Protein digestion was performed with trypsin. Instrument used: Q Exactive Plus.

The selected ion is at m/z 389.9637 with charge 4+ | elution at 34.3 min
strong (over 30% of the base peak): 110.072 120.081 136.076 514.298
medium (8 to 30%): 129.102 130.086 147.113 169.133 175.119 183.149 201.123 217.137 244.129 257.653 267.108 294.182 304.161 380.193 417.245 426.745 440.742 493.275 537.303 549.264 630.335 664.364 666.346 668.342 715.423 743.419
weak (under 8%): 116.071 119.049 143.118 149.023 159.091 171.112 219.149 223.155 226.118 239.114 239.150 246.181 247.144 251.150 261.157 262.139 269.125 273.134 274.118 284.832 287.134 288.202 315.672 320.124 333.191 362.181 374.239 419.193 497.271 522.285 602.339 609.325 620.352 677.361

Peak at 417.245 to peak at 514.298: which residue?
Subtraction gives 97.053, which matches the residue mass of proline (P) (97.053).

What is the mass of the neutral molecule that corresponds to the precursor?
Take the m/z, subtract 1.00728, multiply what remains by 4, and you get 1555.826 Da.

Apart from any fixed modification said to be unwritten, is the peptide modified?
No, none to report.

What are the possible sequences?
HEILHLHYPIER, confident, 99%

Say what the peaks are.
imm(H) = 110.07 | imm(Y) = 136.08 | y(1) = 175.12 | LH-CO internal = 223.16 | a(2) = 239.11 | b(4)²⁺ = 247.14 | LH internal = 251.15 | y(4)²⁺ = 257.65 | b(2) = 267.11 | y(2)-NH3 = 287.13 | y(2) = 304.16 | b(5)²⁺ = 315.67 | b(3)-H2O = 362.18 | b(3) = 380.19 | y(3) = 417.25 | b(7)²⁺ = 440.74 | b(4) = 493.28 | y(4)-NH3 = 497.27 | y(4) = 514.30 | a(5) = 602.34 | b(5) = 630.34 | y(5) = 677.36 | a(6) = 715.42 | b(6) = 743.42

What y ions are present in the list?
y1, y2, y3, y4 and y5.